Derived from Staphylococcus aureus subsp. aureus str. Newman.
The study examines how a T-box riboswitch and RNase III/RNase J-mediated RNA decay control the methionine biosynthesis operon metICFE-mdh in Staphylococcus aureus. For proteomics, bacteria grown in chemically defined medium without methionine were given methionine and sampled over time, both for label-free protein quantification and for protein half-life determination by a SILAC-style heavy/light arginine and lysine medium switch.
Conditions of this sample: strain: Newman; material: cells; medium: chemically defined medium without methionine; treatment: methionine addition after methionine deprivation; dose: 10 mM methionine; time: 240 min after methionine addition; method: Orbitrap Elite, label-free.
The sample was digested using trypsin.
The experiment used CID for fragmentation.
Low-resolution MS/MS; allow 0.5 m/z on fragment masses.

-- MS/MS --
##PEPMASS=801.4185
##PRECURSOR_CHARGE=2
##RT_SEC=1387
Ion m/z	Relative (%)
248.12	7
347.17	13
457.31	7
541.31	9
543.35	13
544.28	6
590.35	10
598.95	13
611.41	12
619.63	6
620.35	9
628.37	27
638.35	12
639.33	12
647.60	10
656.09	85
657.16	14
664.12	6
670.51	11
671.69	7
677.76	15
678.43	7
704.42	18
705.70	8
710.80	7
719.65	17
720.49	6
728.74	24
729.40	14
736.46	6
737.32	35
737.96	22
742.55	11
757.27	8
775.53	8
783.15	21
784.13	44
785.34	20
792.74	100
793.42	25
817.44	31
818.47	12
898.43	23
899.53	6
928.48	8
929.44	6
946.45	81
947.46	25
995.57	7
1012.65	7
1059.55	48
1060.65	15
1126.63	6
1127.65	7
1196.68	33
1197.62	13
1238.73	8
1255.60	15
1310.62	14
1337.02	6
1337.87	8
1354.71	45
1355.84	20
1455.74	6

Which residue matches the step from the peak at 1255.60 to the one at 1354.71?
It works out to 99.11, which fits valine (V) (residue mass 99.07).

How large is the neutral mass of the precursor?
A neutral mass of 1600.822 Da follows from (m/z − 1.00728) × 2.

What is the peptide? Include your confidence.
KYNHIELNNEVTK
ID confidence: almost certain

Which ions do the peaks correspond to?
248.12 [y(2)], 347.17 [y(3)], 543.35 [b(4)], 590.35 [y(5)], 598.95 [y(10)++], 628.37 [a(5)], 638.35 [b(5)-H2O], 656.09 [y(11)++], 704.42 [y(6)], 737.32 [y(12)++], 792.74 [prec-H2O++], 817.44 [y(7)], 818.47 [y(7) isotope], 898.43 [b(7)], 899.53 [b(7) isotope], 928.48 [y(8)-H2O], 946.45 [y(8)], 947.46 [y(8) isotope], 995.57 [b(8)-NH3], 1012.65 [b(8)], 1059.55 [y(9)], 1060.65 [y(9) isotope], 1126.63 [b(9)], 1196.68 [y(10)], 1197.62 [y(10) isotope], 1255.60 [b(10)], 1310.62 [y(11)], 1354.71 [b(11)], 1355.84 [b(11) isotope]

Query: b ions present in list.
b4, b7, b8, b9, b10 and b11.